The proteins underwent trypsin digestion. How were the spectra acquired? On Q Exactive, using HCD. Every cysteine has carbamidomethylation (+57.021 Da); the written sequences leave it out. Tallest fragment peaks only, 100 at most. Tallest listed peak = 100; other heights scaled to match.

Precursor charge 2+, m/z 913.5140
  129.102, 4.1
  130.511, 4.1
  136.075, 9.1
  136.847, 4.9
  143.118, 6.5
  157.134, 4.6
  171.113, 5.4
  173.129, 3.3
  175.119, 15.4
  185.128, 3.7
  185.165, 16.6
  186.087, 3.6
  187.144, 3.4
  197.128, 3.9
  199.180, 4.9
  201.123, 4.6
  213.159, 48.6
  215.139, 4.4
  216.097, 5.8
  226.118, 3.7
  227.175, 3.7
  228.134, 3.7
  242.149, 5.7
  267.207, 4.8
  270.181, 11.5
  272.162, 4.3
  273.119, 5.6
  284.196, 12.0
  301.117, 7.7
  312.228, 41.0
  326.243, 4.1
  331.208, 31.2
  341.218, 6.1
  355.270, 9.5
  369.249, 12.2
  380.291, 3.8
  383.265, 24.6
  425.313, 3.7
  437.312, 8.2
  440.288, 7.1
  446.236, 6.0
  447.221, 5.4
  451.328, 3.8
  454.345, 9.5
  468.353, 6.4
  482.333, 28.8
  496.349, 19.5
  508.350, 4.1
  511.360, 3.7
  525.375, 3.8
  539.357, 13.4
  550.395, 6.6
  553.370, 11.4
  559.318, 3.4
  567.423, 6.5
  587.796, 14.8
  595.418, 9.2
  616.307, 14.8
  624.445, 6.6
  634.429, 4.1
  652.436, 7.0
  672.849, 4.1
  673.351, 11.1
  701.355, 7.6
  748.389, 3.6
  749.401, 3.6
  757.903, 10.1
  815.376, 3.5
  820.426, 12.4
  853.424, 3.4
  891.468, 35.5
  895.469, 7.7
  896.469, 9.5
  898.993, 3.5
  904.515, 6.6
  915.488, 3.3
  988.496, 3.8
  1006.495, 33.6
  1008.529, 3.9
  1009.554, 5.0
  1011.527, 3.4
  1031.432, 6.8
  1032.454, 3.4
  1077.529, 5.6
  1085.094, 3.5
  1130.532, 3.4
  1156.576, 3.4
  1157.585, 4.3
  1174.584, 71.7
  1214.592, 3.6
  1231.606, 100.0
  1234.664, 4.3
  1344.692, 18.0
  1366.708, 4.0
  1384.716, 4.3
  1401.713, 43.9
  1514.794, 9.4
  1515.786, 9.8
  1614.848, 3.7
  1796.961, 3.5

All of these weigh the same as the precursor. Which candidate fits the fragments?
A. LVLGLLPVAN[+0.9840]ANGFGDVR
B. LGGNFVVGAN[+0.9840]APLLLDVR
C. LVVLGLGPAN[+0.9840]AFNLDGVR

(C)

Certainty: very high
Peak labels: 143.118 internal-LG-28; 171.113 internal-LG; 175.119 y1; 185.165 a2; 213.159 b2; 226.118 internal-GPA; 228.134 internal-NL; 270.181 internal-VLG; 284.196 internal-LGL; 312.228 b3; 331.208 y3; 341.218 internal-LGLG; 369.249 internal-VVLG; 383.265 internal-VLGL; 425.313 b4; 446.236 y4; 482.333 b5; 559.318 y5; 567.423 a6; 587.796 y11(2+); 595.418 b6; 616.307 y12(2+); 624.445 a7; 634.429 b7-18; 652.436 b7; 672.849 y13(2+); 701.355 y14(2+); 757.903 y15(2+); 820.426 y7; 891.468 y8; 1006.495 y9; 1077.529 y10; 1156.576 y11-18; 1157.585 y11-18 13C; 1174.584 y11; 1231.606 y12; 1344.692 y13; 1401.713 y14; 1514.794 y15; 1515.786 y15 13C